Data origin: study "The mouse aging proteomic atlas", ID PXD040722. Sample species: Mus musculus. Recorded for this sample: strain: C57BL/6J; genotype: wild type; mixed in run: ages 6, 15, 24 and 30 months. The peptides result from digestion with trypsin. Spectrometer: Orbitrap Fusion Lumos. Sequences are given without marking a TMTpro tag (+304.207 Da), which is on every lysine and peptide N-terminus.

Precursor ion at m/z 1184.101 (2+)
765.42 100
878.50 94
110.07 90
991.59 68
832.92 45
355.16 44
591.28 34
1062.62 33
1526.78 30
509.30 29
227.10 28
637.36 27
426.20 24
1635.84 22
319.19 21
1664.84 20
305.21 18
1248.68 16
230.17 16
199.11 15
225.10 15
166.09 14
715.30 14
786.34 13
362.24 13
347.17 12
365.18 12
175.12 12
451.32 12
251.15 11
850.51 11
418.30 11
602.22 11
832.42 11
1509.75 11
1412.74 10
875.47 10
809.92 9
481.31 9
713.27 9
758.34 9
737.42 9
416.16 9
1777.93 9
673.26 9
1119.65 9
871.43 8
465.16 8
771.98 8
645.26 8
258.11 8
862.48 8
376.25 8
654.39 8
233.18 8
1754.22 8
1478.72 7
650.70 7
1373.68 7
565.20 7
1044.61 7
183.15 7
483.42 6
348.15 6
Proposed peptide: GFQQILAGEYDHLPEQAF 99%
PTMs: only the fixed ones
Formula: C103[13C]7H160N24[15N]2O32
Calculated monoisotopic mass: 2366.1868 Da
Intensity explained: 68%
Termini: one end was not made by the enzyme
Order taken from the database: Y10-D11, P14-E15, Q16-A17
Ions assigned:
- imm. H, 110.07
- y1, 166.09
- internal PE-CO, 199.11
- internal PE, 227.10
- internal HL, 251.15
- internal EQ, 258.11
- tag ion, 305.21
- y3-H2O, 347.17
- y3-NH3, 348.15
- internal PEQ, 355.16
- b1, 362.24
- y3, 365.18
- internal YDH, 416.16
- internal PEQA, 426.20
- internal GEYD, 465.16
- a2, 481.31
- b2, 509.30
- y5, 591.28
- b3, 637.36
- a4, 737.42
- b4, 765.42
- b12 2+, 832.42
- a5, 850.51
- b5, 878.50
- b6, 991.59
- b7-H2O, 1044.61
- b7, 1062.62
- b8, 1119.65
- b9, 1248.68
- b11-NH3, 1509.75
- b11, 1526.78